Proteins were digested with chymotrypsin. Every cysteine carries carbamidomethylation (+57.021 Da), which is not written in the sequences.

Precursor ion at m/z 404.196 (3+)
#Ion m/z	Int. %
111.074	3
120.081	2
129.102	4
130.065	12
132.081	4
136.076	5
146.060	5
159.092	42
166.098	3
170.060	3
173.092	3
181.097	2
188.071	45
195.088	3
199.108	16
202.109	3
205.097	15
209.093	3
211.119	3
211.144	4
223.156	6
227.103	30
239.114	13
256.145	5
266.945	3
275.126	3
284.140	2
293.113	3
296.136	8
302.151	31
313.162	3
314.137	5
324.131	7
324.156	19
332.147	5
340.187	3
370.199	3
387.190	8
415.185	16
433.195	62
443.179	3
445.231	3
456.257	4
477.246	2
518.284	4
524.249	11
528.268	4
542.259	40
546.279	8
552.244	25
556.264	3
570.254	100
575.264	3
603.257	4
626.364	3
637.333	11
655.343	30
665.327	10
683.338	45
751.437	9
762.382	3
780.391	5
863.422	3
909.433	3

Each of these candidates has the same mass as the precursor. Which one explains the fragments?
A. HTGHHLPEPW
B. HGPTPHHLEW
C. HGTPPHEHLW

Answer: A (HTGHHLPEPW).

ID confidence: 99%
Ion assignments: 570.25 is b5, 433.20 is b4, 683.34 is b6, 159.09 is immonium W, 542.26 is a5, 302.15 is y2, 655.34 is a6, 227.10 is int PE, 552.24 is b5-18, 324.16 is int PEP, 199.11 is int PE-28, 415.19 is b4-18, 205.10 is y1, 239.11 is b2, 665.33 is b6-18, 296.14 is b3, 332.15 is int GHH, 780.39 is b7, 211.14 is int LP, 195.09 is int GH, 275.13 is int HH, 445.23 is int GHHL, 340.19 is int LPE, 762.38 is b7-18, 209.09 is int PE-18, 909.43 is b8, 211.12 is a2, 284.14 is y2-18, 477.25 is int HLPE